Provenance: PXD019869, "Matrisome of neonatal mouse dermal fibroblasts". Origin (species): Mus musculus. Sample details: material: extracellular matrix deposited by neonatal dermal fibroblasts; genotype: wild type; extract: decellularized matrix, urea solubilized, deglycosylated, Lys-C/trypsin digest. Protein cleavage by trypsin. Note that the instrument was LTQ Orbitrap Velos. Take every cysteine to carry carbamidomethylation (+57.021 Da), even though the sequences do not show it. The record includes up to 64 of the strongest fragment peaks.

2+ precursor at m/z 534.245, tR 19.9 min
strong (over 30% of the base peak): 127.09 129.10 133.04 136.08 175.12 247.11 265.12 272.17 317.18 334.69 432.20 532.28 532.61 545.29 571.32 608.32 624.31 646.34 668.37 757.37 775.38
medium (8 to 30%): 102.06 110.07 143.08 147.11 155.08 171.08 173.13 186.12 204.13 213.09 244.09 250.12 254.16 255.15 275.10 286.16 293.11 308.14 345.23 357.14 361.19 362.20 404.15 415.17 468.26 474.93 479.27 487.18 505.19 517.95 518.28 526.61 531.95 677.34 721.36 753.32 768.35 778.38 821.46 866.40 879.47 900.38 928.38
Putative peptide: EYETLCPR (0.99)
Mods: only the fixed ones; Explained intensity: 38%; Protein's organism: Mus musculus; Observed mass: 1066.475 Da; Order taken from the database: E1-Y2
Ion assignments: 646.34 [y5]; 775.38 [y6]; 432.20 [y3]; 265.12 [a2]; 272.17 [y2]; 545.29 [y4]; 136.08 [imm(Y)]; 175.12 [y1]; 133.04 [imm(C(cam))]; 757.37 [y6-H2O]; 275.10 [b2-H2O]; 102.06 [a1]; 255.15 [y2-NH3]; 254.16 [y2-H2O]; 293.11 [b2]; 505.19 [b4-H2O]; 415.17 [y3-NH3]; 404.15 [b3-H2O]